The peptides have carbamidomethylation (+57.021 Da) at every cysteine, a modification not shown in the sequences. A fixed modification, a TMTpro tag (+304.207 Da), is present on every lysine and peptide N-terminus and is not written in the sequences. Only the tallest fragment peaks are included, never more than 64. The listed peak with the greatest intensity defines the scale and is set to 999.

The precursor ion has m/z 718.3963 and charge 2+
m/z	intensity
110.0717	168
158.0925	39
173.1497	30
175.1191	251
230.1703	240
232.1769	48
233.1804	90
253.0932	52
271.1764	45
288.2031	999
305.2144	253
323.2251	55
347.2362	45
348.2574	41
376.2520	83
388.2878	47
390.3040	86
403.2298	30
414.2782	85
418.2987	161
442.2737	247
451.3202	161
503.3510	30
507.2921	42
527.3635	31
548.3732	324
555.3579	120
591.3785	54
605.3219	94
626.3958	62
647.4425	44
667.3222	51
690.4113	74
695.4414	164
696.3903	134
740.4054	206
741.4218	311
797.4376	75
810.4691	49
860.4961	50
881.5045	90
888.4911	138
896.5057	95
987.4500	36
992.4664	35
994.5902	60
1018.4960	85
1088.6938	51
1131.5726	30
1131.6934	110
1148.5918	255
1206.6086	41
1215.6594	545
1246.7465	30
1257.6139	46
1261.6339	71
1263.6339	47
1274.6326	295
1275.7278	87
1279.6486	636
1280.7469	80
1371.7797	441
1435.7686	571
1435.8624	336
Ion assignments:
mz,ion
175.1191,y1+
288.2031,y2+
403.2298,y3+
740.4054,y6+
1018.4960,y8+
418.2987,b1+
696.3903,b3+
797.4376,b4+
896.5057,b5+
1148.5918,b7+
158.0925,y1-NH3+
271.1764,y2-NH3+
390.3040,a1+
1435.7686,prec+
110.0717,Imm-H
305.2144,tag ion
Potential peptides: {"IYDTVHDIR": 0.99}
Formula: C58[13C]7H103N15[15N]2O19 | Mass error: -0.8 ppm | Bonds covered: 7 of 8 | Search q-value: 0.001 | From protein: Catenin alpha-3-like (LOC103057501, A0A9F2KWL9) | Residues: 248-256 | Organism: Python bivittatus | Precursor neutral mass: 1434.778 Da | Order not fixed by the main ion series: Y2-D3

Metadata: Taxonomy: Python bivittatus. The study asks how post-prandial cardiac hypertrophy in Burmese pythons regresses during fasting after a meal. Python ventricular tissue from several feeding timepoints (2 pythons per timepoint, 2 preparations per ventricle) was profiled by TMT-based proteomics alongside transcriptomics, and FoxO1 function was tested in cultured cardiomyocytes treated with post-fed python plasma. The sample: material: heart ventricle tissue; mixed: pooled feeding timepoints (TMT multiplex). Proteins were proteolysed with trypsin. Measured on Q Exactive HF-X. Fragment m/z values are singly charged equivalents where a charge could be assigned, and as recorded otherwise.